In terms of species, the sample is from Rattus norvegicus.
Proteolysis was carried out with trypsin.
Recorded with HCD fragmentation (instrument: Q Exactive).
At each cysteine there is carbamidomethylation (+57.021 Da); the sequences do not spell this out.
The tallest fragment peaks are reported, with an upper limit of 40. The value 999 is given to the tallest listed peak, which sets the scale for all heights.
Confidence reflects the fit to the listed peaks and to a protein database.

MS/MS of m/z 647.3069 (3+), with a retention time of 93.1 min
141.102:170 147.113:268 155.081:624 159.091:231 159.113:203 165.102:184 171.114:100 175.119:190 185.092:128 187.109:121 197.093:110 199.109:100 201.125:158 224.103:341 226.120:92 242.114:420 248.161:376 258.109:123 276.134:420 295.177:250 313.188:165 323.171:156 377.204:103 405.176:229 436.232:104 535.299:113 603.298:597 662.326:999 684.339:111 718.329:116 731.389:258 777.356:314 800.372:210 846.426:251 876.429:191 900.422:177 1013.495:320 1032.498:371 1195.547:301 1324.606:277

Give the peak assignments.
147.113 = y1, 248.161 = y2, 377.204 = y3, 603.298 = y5, 731.389 = y6, 846.426 = y7, 1032.498 = y8, 1195.547 = y9, 1324.606 = y10, 800.372 = y12++, 155.081 = b2, 242.114 = b3, 718.329 = y11-NH3++, 224.103 = b3-H2O, 323.171 = b4-H2O, 159.113 = int(SV-CO), 185.092 = int(PS), 187.109 = int(SV), 258.109 = int(QE), 276.134 = int(FQ), 405.176 = int(FQE), 159.091 = Imm-W

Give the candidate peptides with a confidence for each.
GPSVFQEYWDKPEETK - 99%

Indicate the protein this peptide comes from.
Acyl-CoA synthetase family member 3 (Acsf3, D3ZUX7), residues 510 to 525.